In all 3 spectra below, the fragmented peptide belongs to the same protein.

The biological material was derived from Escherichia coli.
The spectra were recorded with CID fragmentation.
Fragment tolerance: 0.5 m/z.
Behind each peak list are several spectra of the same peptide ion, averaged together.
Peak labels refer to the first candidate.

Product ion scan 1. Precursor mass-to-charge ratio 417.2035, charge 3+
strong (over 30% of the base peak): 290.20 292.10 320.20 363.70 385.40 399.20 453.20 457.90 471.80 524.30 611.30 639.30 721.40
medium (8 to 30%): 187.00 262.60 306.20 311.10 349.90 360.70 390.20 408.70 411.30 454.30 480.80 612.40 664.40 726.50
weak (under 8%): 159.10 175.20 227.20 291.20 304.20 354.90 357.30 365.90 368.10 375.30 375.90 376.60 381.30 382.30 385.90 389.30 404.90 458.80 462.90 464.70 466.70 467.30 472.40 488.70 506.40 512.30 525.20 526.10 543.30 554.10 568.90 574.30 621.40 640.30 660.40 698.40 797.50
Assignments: 175.20 (y1 +R) | 290.20 (y2 +D) | 453.20 (y3 +Y) | 524.30 (y4 +A) | 262.60 (y4++) | 639.30 (y5 +D) | 320.20 (y5++) | 512.30 (b5) | 611.30 (b6 +V) | 306.20 (b6++) | 726.50 (b7 +D) | 363.70 (b7++) | 797.50 (b8 +A) | 399.20 (b8++) | 480.80 (b9++ +Y) | 311.10 (y5-H2O++) | 360.70 (y6-H2O++) | 471.80 (b9-H2O++) | 411.30 (precursor-H2O+++) | 454.30 (y3 M+1) | 525.20 (y4 M+1) | 612.40 (b6 M+1) | 640.30 (y5 M+1)
Match: FHGLGVDAYDR (near certain)

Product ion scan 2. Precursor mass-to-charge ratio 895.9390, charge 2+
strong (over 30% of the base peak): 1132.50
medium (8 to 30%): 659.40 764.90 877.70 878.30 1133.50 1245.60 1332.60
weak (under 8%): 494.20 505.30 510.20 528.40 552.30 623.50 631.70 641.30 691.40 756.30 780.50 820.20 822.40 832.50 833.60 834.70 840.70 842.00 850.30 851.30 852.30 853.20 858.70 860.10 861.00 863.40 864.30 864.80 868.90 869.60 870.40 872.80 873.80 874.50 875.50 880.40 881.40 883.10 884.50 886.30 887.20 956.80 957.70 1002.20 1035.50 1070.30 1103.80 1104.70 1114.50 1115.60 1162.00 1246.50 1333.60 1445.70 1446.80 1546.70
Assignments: 505.30 (y4) | 691.40 (y5 +W) | 1035.50 (y8 +NTE) | 1132.50 (y9 +P) | 1245.60 (y10 +L) | 1332.60 (y11 +S) | 1445.70 (y12 +L) | 1546.70 (y13 +T) | 822.40 (y14++ +P) | 659.40 (b6) | 1114.50 (y9-H2O) | 764.90 (y13-H2O++) | 528.40 (b5-H2O) | 641.30 (b6-H2O) | 1133.50 (y9 M+1) | 1246.50 (y10 M+1) | 1333.60 (y11 M+1) | 1446.80 (y12 M+1)
Match: FPTLSLPNTEWNSER (near certain)

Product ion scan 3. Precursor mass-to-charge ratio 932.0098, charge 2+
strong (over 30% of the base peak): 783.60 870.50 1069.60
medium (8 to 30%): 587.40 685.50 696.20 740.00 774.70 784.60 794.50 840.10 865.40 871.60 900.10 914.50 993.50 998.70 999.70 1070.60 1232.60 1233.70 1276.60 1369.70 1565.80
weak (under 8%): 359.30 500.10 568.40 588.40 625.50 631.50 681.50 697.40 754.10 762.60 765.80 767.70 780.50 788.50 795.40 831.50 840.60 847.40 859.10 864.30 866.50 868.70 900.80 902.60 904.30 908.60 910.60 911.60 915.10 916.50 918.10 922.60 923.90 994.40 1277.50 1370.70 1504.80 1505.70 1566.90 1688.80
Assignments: 359.30 (y3 +AIR) | 587.40 (y5 +ID) | 870.50 (y8 +PAD) | 998.70 (y10 +GA) | 1069.60 (y11 +A) | 1232.60 (y12 +Y) | 1369.70 (y13 +H) | 685.50 (y13++) | 1565.80 (y15 +PV) | 783.60 (y15++) | 840.10 (y16++ +I) | 631.50 (b6) | 794.50 (b7 +Y) | 865.40 (b8 +A) | 922.60 (b9 +G) | 993.50 (b10 +A) | 1276.60 (b13 +PAD) | 1504.80 (b15 +ID) | 1688.80 (b17 +AI) | 774.70 (y15-H2O++) | 847.40 (b8-H2O) | 588.40 (y5 M+1) | 795.40 (b7 M+1) | 866.50 (b8 M+1) | 871.60 (y8 M+1) | 994.40 (b10 M+1) | 999.70 (y10 M+1) | 1070.60 (y11 M+1) | 1233.70 (y12 M+1) | 1277.50 (b13 M+1) | 1370.70 (y13 M+1) | 1505.70 (b15 M+1) | 1566.90 (y15 M+1)
Match: AIIPVHYAGAPADIDAIR (near certain)

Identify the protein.
UDP-4-amino-4-deoxy-L-arabinose--oxoglutarate aminotransferase (arnB, P77690).

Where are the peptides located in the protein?
AIIPVHYAGAPADIDAIR (130-147), FHGLGVDAYDR (214-224), FPTLSLPNTEWNSER (343-357).

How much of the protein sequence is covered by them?
44 of 385 residues covered (11%).